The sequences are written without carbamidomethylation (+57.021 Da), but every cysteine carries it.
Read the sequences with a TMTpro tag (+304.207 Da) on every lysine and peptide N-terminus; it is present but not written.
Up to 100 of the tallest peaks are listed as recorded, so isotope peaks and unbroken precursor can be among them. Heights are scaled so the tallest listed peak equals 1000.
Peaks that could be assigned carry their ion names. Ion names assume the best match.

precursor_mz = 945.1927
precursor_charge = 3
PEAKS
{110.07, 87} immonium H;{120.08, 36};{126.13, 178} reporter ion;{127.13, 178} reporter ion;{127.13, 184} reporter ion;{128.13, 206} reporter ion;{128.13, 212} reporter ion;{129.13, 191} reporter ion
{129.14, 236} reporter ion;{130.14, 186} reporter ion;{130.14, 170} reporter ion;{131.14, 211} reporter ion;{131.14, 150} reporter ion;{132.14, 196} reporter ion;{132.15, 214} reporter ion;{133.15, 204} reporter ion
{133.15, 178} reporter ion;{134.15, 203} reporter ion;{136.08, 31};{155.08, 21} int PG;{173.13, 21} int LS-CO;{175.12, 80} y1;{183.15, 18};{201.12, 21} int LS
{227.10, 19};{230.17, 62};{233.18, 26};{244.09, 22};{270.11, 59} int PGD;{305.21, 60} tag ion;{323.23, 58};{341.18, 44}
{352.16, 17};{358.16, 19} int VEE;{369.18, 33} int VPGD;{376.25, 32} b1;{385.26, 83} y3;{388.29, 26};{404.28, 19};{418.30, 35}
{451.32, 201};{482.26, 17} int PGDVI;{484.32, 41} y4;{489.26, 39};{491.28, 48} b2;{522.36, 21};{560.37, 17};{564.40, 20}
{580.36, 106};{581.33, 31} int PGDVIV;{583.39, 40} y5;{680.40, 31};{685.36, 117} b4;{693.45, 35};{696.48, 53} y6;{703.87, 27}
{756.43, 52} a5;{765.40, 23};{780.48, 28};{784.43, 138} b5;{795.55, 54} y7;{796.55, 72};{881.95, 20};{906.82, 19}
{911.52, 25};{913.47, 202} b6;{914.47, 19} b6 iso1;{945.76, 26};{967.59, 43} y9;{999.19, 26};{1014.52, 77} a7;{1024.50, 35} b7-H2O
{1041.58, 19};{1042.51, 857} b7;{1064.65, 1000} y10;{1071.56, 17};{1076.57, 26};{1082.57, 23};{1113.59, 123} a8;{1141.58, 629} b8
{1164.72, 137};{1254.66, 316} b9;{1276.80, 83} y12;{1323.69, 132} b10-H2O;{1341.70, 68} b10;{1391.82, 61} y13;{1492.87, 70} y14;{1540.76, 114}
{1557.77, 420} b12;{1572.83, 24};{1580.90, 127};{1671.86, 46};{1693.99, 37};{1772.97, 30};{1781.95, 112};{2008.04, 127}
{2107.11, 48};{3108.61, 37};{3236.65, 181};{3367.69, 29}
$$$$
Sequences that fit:
#1 ADHGVEEVLSTDLVPGDVIVVPLR: 0.99
Formula: C120[13C]7H210N30[15N]2O40
Monoisotopic mass: 2832.5558 Da
Error: +0.2 ppm
Backbone bonds with an ion: 19 of 23
From protein: Polyamine-transporting ATPase 13A3 (LOC103054853, A0A9F5J3P5)
Taxon: Python bivittatus
Neutral mass: 2832.556 Da
Order taken from the database: H3-G4, L13-V14, G16-D17, P22-L23

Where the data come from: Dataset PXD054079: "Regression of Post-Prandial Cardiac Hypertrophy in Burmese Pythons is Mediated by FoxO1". Sample organism: Python bivittatus. Digestion protease: trypsin. The measurements were made on Q Exactive HF-X. Fragments with a clear isotope pattern were recalculated as singly charged ions.